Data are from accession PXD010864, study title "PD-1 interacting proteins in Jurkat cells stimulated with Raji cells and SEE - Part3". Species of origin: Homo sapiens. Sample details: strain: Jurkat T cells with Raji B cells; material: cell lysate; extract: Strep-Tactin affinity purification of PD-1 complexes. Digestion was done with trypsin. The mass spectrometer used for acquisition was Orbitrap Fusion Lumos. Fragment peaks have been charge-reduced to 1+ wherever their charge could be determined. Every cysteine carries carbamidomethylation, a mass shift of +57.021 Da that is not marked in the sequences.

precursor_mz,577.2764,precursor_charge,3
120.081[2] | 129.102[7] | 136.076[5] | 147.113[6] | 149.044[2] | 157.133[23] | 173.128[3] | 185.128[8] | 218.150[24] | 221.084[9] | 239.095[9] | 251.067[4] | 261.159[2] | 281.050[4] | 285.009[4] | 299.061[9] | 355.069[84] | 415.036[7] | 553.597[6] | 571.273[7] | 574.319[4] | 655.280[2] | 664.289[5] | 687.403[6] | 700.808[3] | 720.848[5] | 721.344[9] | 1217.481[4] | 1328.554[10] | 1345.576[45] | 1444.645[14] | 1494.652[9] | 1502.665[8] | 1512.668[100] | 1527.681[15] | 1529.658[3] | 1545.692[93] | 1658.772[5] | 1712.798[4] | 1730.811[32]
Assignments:
147.113 → y1
218.150 → y2
1345.576 → y11
1444.645 → y12
1545.692 → y13
1658.772 → y14
553.597 → y14^3
185.128 → b2
1512.668 → b13
129.102 → y1-H2O
1328.554 → y11-NH3
664.289 → y11-H2O^2
1527.681 → y13-H2O
1494.652 → b13-H2O
157.133 → a2
571.273 → prec-H2O^3
120.081 → immonium F
Possible peptides:
#1 ALTVPELTQQMFDAK with a calcium ion in place of two protons (+37.947 Da); the site is not settled - 40%
#2 something else - 60%